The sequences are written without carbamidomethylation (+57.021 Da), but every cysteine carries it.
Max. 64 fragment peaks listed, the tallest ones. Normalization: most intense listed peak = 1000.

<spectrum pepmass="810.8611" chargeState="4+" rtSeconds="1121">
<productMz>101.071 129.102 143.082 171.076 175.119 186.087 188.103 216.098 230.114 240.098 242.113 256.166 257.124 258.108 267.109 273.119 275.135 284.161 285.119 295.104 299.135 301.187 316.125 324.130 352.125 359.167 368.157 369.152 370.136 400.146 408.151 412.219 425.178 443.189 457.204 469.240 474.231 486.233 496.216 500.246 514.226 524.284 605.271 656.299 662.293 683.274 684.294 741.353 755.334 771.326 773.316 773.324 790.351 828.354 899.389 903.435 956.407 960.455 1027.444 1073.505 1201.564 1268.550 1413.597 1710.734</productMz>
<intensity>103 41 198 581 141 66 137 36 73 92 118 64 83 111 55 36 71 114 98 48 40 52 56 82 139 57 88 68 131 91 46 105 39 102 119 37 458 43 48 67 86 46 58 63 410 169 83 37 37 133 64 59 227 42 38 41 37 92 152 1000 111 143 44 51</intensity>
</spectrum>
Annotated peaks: 175.119 y1; 474.231 y4; 605.271 y5; 662.293 y6; 790.351 y7; 903.435 y8; 960.455 y9; 1073.505 y10; 1201.564 y12; 316.125 b4; 1413.597 b17; 956.407 b23++; 457.204 y4-NH3; 773.324 y7-NH3; 369.152 b5-H2O; 370.136 b5-NH3; 143.082 int P[Oxidation]G-CO; 171.076 int P[Oxidation]G; 186.087 int QG; 188.103 int SQ-CO; 216.098 int SQ; 240.098 int P[Oxidation]GS-H2O; 242.113 int GAP[Oxidation]; 257.124 int QGA; 258.108 int P[Oxidation]GS; 273.119 int GSQ; 284.161 int P[Oxidation]GL; 285.119 int P[Oxidation]GN; 299.135 int GAP[Oxidation]G; 400.146 int P[Oxidation]GND; 412.219 int P[Oxidation]GLQ; 443.189 int P[Oxidation]GSQG; 469.240 int P[Oxidation]GLQG; 514.226 int P[Oxidation]GSQGA; 101.071 Imm-Q
Candidates:
1) GSNGAP[Oxidation]GNDGAKGDAGAP[Oxidation]GAP[Oxidation]GSQGAP[Oxidation]GLQGMP[Oxidation]GER, probability 0.30
Measured neutral mass: 3239.415 Da

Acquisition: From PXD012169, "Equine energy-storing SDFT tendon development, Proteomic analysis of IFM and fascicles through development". Source species: Equus caballus. Recorded for this sample: material: superficial digital flexor tendon fascicles; time: foetus (6-9 months gestation). Digestion protease: trypsin. The peptides were measured on Q Exactive.